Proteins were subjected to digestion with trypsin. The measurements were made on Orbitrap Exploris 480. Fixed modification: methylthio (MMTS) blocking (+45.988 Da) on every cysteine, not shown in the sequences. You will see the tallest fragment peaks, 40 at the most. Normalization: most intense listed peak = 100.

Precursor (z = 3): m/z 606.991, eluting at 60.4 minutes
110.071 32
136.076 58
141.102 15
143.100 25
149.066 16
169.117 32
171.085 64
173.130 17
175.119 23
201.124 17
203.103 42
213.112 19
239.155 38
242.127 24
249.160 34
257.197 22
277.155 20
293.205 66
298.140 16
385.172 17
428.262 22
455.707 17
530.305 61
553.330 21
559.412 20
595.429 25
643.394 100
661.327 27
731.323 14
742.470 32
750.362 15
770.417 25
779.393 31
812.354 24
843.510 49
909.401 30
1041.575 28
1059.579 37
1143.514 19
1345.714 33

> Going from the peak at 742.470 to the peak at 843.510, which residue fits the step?
The distance between the peaks is 101.040, which fits the residue mass of threonine (T), 101.048.

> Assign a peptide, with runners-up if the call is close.
IYSPAEVSETVINIQR
Match probability: 99%
Not ruled out: none found

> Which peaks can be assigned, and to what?
136.076: immonium Y
175.119: y(1)
249.160: a(2)
277.155: b(2)
298.140: int. PAE
385.172: int. SPAE
530.305: y(4)
643.394: y(5)
661.327: b(6)
742.470: y(6)
843.510: y(7)
1041.575: y(9)-H2O
1059.579: y(9)

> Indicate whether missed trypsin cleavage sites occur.
None present.

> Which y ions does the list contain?
y1, y4, y5, y6, y7 and y9.

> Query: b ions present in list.
b2 and b6.